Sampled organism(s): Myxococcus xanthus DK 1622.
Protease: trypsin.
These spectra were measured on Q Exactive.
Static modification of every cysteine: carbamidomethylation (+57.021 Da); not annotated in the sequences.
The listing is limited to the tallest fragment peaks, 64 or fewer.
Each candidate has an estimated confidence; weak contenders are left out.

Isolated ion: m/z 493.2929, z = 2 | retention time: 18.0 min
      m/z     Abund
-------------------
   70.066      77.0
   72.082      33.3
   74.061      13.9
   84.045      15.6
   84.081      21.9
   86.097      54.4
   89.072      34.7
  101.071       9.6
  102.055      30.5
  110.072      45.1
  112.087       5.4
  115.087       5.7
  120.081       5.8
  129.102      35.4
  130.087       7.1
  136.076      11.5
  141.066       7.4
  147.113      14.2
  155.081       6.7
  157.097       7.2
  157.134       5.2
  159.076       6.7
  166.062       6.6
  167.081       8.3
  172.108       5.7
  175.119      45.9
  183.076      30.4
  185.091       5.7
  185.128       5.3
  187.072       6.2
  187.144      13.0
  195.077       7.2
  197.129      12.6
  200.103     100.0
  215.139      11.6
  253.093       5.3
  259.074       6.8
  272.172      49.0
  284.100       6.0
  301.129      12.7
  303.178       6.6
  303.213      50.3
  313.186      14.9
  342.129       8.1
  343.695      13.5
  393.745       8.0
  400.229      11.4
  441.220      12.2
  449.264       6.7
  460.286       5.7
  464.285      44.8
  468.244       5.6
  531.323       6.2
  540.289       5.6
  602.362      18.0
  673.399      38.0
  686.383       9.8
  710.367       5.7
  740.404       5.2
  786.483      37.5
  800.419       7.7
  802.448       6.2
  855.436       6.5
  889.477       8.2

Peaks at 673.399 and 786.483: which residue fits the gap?
Here the gap is 113.084, a match for leucine or isoleucine (L/I) with its residue mass of 113.084.

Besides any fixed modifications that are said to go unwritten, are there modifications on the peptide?
No, nothing to report.

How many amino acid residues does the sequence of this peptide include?
Residue count: 9.

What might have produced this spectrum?
AQIAALDKR
Estimated probability: 0.99

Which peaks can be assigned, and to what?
{"200.103": "b2", "86.097": "imm(L/I)", "303.213": "y2", "175.119": "y1", "673.399": "y6", "786.483": "y7", "183.076": "b2-17", "84.081": "imm(K-17)", "602.362": "y5", "84.045": "imm(Q-17)", "313.186": "b3", "400.229": "y3-18", "101.071": "imm(Q)", "393.745": "y7^2+", "449.264": "y8-17^2+", "531.323": "y4", "172.108": "a2", "112.087": "imm(R-17)"}
Further peaks fit a co-eluting peptide: YHTLGTEPSKDTVVHER, charge 4, m/z 493.00; its peaks: b2 301.129, y3 441.220, y4 540.289, y6 740.404, y7 855.436